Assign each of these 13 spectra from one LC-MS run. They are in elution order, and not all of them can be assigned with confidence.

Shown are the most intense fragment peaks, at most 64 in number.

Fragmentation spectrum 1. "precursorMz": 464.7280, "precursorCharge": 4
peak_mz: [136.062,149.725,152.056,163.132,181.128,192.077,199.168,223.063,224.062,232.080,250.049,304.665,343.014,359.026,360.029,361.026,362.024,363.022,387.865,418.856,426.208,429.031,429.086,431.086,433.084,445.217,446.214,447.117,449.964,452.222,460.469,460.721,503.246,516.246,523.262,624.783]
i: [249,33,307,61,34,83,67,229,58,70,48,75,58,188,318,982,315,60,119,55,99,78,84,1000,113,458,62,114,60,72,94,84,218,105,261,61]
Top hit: GPRPDGDRPQGDRGGYR - 0.80; or something unlisted - 0.20
What each peak is: 304.665 is y5^2, 387.865 is y10^3, 426.208 is b8^2, 445.217 is y12^3, 452.222 is y4, 460.469 is prec-NH3^4, 460.721 is prec-NH3^4+i, 503.246 is y9^2, 523.262 is b5, 624.783 is b12^2

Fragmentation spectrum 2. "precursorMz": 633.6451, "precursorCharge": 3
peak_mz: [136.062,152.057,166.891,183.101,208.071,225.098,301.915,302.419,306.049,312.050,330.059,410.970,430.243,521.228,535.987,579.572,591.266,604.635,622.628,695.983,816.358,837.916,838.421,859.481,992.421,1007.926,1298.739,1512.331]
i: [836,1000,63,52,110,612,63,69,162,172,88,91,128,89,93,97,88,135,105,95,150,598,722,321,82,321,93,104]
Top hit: SHGSTGNRQDPGRTFPGK - 0.60; or something unlisted - 0.40
What each peak is: 225.098 is b2, 430.243 is y8^2, 604.635 is y17^3, 837.916 is y16^2, 838.421 is y16^2+i, 859.481 is y8

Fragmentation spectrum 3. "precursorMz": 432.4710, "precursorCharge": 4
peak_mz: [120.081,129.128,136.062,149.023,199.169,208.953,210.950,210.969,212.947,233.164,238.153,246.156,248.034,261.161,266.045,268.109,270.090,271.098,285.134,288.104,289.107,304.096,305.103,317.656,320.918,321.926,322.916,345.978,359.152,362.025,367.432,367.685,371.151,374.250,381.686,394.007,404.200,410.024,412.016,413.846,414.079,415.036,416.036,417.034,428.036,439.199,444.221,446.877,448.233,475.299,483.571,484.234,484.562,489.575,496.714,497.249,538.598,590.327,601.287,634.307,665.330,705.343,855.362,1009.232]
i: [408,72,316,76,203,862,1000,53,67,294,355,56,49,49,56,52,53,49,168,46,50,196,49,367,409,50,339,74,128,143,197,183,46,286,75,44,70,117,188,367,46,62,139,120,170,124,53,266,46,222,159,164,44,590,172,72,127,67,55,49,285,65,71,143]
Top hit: LFHGRAPDQDDTARK - 0.85; or something unlisted - 0.15
Modifications: none; Theoretical neutral mass: 1725.8547 Da; Precursor error: +0.1 ppm; Species: Caulobacter vibrioides; Order not shown by the fragments: G4-D10, A13-K15
What each peak is: 120.081 is F immonium, 233.164 is a2, 238.153 is y4^2, 261.161 is b2, 367.432 is y13^4, 367.685 is y13^4+i, 374.250 is y3, 404.200 is y14^4, 444.221 is internal DTAR, 475.299 is y4, 489.575 is y13^3, 538.598 is y14^3, 590.327 is y5, 665.330 is y12^2

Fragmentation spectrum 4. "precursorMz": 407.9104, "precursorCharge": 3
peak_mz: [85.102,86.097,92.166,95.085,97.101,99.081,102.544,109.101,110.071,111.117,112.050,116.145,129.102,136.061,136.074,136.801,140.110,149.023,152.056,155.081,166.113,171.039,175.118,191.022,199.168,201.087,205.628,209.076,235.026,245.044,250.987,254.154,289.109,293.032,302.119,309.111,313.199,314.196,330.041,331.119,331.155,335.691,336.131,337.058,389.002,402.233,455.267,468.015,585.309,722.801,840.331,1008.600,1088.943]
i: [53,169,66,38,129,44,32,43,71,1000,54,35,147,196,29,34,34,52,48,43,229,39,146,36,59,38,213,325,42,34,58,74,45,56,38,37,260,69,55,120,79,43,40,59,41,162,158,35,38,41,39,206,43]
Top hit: RGVPPIAAERR - 0.70; or something unlisted - 0.30
What each peak is: 86.097 is L/I immonium, 166.113 is y2^2, 175.118 is y1, 205.628 is b4^2, 254.154 is b5^2, 313.199 is b3, 314.196 is y2-NH3, 402.233 is prec-NH3^3, 455.267 is y8^2, 585.309 is y5-NH3, 1008.600 is y9

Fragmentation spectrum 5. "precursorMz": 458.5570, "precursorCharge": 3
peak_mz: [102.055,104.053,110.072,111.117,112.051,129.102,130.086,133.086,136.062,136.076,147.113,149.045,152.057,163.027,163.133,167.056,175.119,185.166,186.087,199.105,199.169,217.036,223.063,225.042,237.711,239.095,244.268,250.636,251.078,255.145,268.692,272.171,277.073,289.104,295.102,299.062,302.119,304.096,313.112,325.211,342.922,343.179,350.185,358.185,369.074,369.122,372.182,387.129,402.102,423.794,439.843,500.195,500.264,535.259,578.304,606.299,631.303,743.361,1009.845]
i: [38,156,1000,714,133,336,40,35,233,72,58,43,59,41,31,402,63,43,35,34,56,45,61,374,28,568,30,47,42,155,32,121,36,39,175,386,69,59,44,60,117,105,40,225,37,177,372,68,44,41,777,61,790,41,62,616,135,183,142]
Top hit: RQSYAHMPMPR - 0.90
Modifications: none; Theoretical neutral mass: 1372.6492 Da; Precursor error: -0.1 ppm; Species: Caulobacter vibrioides; Order not shown by the fragments: R1-Y4, P8-M9
What each peak is: 104.053 is M immonium, 110.072 is H immonium, 136.076 is Y immonium, 175.119 is y1, 250.636 is y4^2, 255.145 is y2-NH3, 272.171 is y2, 372.182 is b6^2, 500.264 is y4, 535.259 is b4, 578.304 is a5, 606.299 is b5, 631.303 is y5, 743.361 is b6

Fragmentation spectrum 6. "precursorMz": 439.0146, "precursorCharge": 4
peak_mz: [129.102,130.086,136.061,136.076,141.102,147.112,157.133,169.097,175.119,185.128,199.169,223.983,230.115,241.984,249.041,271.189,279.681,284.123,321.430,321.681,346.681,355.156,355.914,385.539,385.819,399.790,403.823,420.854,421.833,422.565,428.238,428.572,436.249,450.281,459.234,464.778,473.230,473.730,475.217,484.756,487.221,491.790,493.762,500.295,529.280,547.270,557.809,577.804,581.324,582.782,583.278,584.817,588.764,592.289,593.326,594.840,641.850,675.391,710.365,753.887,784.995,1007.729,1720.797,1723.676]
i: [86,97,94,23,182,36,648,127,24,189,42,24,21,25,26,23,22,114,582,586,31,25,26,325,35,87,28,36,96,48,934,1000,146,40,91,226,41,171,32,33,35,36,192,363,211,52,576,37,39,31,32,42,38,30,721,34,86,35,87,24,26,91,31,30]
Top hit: none found

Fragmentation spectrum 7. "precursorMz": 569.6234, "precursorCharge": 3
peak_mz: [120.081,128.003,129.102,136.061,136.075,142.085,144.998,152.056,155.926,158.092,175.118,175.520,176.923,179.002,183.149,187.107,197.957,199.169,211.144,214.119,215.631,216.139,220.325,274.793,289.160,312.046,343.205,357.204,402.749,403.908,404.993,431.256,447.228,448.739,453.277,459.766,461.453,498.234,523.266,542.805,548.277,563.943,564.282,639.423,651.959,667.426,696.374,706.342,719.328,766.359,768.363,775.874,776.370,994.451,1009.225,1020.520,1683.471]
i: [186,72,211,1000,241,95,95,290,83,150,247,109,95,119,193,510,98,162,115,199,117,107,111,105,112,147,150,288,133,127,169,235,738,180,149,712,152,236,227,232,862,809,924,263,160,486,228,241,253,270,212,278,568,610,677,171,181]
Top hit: RLTGERPMGWYQGR - 0.90
Modifications: none; Theoretical neutral mass: 1705.8471 Da; Precursor error: +0.7 ppm; Species: Caulobacter vibrioides; Order not shown by the fragments: T3-R6, P7-M8, G9-G13
What each peak is: 136.075 is Y immonium, 158.092 is y1-NH3, 175.118 is y1, 357.204 is b6^2, 563.943 is prec-NH3^3, 564.282 is prec-NH3^3+i, 696.374 is b6-NH3, 719.328 is y12^2, 766.359 is y6, 775.874 is y13^2, 994.451 is y8

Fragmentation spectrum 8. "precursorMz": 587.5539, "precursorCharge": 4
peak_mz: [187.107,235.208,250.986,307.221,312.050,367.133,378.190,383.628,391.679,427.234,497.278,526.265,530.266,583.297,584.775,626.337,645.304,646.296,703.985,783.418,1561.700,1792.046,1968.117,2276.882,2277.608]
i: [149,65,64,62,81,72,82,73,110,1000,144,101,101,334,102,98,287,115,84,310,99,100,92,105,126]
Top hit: RIMEDHGGSLALVDAREPPGAR - 0.90
Modifications: none; Theoretical neutral mass: 2346.1863 Da; Precursor error: +0.1 ppm; Species: Caulobacter vibrioides; Order not shown by the fragments: R1-E4, G7-D14, A15-R16, P18-R22
What each peak is: 367.133 is internal DHGG, 391.679 is b6^2, 427.234 is y8^2, 497.278 is y5, 530.266 is b4, 583.297 is prec-NH3^4, 626.337 is y6, 645.304 is b5, 783.418 is y16^2

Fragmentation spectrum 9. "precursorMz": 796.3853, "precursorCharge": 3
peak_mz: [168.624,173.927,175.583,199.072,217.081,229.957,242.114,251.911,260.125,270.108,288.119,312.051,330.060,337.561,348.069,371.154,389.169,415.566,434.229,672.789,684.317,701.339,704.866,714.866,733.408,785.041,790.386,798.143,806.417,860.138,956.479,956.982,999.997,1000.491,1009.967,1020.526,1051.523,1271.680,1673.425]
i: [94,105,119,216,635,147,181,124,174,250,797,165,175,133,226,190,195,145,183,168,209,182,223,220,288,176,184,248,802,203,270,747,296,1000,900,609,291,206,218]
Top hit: unknown

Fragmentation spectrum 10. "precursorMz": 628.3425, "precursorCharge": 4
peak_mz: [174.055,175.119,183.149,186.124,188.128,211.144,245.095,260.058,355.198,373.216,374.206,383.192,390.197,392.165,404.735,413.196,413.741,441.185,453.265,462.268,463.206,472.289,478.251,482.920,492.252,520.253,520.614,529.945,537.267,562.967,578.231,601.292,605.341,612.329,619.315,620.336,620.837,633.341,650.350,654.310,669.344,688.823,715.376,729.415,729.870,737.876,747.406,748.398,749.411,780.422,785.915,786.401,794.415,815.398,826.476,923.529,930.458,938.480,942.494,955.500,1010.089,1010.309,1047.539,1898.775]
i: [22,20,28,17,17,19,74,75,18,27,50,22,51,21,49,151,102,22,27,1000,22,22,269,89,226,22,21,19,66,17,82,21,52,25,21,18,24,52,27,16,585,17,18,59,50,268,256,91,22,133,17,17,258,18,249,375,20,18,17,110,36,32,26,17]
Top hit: RGEVRLEDPVADHLPPGTVVPTR - 0.90
Modifications: none; Theoretical neutral mass: 2509.3401 Da; Precursor error: +0.3 ppm; Species: Caulobacter vibrioides; Order not shown by the fragments: R1-D8, P9-D12, G17-V19, P21-T22
What each peak is: 175.119 is y1, 183.149 is internal LP-CO, 211.144 is internal LP, 355.198 is internal PGTV, 373.216 is y3, 383.192 is internal DPVA, 404.735 is y8-H2O^2, 413.741 is y8^2, 453.265 is y9-H2O^2, 462.268 is y9^2, 472.289 is y4, 478.251 is b8^2, 492.252 is b13^3, 520.253 is internal PVADH, 529.945 is b14^3, 669.344 is b12^2, 729.415 is y7, 737.876 is b13^2, 794.415 is b14^2, 826.476 is y8, 923.529 is y9, 938.480 is b8-NH3, 955.500 is b8

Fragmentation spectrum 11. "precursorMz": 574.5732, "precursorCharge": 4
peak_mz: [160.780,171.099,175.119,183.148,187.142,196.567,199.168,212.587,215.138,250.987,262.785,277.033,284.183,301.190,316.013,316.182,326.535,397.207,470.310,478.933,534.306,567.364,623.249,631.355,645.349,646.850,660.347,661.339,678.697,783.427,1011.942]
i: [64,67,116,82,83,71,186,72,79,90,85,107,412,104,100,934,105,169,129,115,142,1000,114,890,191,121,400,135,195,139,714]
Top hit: M[Oxidation]AATRLPGKPLADIGGVPM[Oxidation]IVR - 0.60; or something unlisted - 0.40
What each peak is: 175.119 is y1, 284.183 is y5-CH4SO^2, 316.182 is y5^2, 397.207 is internal PLAD, 470.310 is y4-CH4SO, 534.306 is y4, 567.364 is y5-CH4SO, 631.355 is y5, 660.347 is b6, 783.427 is b16^2

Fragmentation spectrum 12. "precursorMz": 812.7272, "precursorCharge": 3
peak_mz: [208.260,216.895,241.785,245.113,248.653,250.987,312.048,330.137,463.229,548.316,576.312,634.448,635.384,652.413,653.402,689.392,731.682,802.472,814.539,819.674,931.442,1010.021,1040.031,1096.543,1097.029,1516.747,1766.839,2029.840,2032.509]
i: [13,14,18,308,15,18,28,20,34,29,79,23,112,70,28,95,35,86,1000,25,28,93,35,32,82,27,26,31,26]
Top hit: no reliable match

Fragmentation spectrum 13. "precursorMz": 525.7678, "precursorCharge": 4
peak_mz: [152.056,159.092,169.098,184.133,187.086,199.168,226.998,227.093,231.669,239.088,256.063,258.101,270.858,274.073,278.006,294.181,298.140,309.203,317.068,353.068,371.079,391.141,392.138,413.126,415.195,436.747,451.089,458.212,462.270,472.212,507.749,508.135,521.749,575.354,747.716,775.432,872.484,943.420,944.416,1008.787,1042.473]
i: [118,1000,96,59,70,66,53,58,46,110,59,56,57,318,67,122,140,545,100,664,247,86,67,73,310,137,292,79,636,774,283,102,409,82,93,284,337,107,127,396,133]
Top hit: FRAHMADNVWPAEIPAFK - 0.90
Modifications: none; Theoretical neutral mass: 2099.0411 Da; Precursor error: +0.5 ppm; Species: Caulobacter vibrioides; Order not shown by the fragments: F1-D7, A12-E13, P15-A16, F17-K18
What each peak is: 159.092 is W immonium, 169.098 is internal PA, 294.181 is y2, 298.140 is internal PAE, 415.195 is b7^2, 436.747 is y8^2, 462.270 is y4, 472.212 is b8^2, 521.749 is b9^2, 575.354 is y5, 775.432 is y7, 872.484 is y8, 943.420 is b8, 944.416 is b8+i

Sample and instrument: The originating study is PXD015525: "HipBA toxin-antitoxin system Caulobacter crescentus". Organism: Caulobacter vibrioides NA1000. The study examines three hipBA toxin-antitoxin modules in Caulobacter crescentus and their role in antibiotic persistence and phosphorylation of aminoacyl-tRNA synthetases. These runs are an initial phosphoproteome of unstressed wild-type NA1000 in exponential growth, analysed as strong cation exchange fractions enriched for phosphopeptides. Enzyme used for proteolysis: trypsin. The peptide ions were fragmented by HCD; the mass spectrometer was Q Exactive.